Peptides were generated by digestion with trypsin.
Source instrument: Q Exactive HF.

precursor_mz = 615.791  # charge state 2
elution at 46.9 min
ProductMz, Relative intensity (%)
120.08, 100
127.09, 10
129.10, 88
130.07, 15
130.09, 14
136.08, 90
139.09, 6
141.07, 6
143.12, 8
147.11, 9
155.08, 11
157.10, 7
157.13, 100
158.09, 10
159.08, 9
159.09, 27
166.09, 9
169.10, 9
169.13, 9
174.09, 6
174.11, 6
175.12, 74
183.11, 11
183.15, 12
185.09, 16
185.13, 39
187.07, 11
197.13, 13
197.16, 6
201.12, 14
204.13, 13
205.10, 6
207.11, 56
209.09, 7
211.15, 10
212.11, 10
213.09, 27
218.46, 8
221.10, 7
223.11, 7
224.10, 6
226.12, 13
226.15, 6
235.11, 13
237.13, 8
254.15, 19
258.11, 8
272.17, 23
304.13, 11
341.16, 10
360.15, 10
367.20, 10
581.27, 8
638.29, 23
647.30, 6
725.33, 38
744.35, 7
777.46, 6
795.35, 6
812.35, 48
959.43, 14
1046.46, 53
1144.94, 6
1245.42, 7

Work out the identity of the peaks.
120.08 = F immonium, 157.13 = a(2), 158.09 = y(1)-NH3, 175.12 = y(1), 183.11 = internal IS-H2O, 185.13 = b(2), 201.12 = internal IS, 205.10 = internal GF, 207.11 = internal SF-CO, 235.11 = internal SF, 254.15 = b(3)-H2O, 360.15 = y(3)-NH3, 581.27 = y(5), 638.29 = y(6), 725.33 = y(7), 812.35 = y(8), 959.43 = y(9), 1046.46 = y(10)

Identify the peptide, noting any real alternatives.
AISFSSGGFSDR
Match confidence: near certain